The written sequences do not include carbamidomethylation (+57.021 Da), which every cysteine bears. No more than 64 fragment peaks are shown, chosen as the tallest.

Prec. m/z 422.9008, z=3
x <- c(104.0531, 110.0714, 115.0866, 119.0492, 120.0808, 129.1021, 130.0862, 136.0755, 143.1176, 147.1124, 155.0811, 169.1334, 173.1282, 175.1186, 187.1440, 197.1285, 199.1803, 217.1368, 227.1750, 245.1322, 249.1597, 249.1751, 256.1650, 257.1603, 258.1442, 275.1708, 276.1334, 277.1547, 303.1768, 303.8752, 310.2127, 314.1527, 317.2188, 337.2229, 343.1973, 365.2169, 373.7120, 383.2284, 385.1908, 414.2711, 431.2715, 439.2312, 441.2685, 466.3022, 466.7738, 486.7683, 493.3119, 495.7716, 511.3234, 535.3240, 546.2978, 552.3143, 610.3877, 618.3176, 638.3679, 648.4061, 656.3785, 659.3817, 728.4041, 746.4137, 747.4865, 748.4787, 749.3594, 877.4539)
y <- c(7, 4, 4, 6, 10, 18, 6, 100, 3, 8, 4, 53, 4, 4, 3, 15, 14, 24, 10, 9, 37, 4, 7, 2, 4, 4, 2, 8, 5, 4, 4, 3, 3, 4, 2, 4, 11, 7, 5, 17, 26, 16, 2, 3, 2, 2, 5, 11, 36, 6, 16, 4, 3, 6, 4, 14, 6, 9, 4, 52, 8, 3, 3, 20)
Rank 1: YLLMSIDQRK
Confidence: 0.90
Other possibilities: YLLMSIDRQK (confidence 0.10)
Mods: none
Calculated mass: 1265.6802 Da
Precursor mass error: +0.3 ppm
Matched intensity: 58%
Bond coverage: 8 of 9
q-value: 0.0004
Taxon: Homo sapiens
Precursor neutral mass: 1265.681 Da
Stretches of unproven order: Q8-R9
Ions assigned under the best match:
m/z 147.11: y1
m/z 431.27: y3
m/z 546.30: y4
m/z 659.38: y5
m/z 746.41: y6
m/z 373.71: y6^2+
m/z 877.45: y7
m/z 439.23: y7^2+
m/z 495.77: y8^2+
m/z 552.31: y9^2+
m/z 277.15: b2
m/z 129.10: y1-H2O
m/z 130.09: y1-NH3
m/z 728.40: y6-H2O
m/z 486.77: y8-H2O^2+
m/z 249.16: a2
m/z 199.18: int LL-CO
m/z 217.14: int LM-CO
m/z 227.18: int LL
m/z 245.13: int LM
m/z 104.05: immonium M
m/z 136.08: immonium Y

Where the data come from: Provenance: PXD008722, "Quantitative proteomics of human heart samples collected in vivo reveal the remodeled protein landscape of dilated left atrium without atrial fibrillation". Sample: Homo sapiens. Sample details: material: right atrium biopsy; clinical group: mitral valve regurgitation; fraction: 6. Protein cleavage by trypsin. Instrument used: Q Exactive. Fragmentation used: HCD.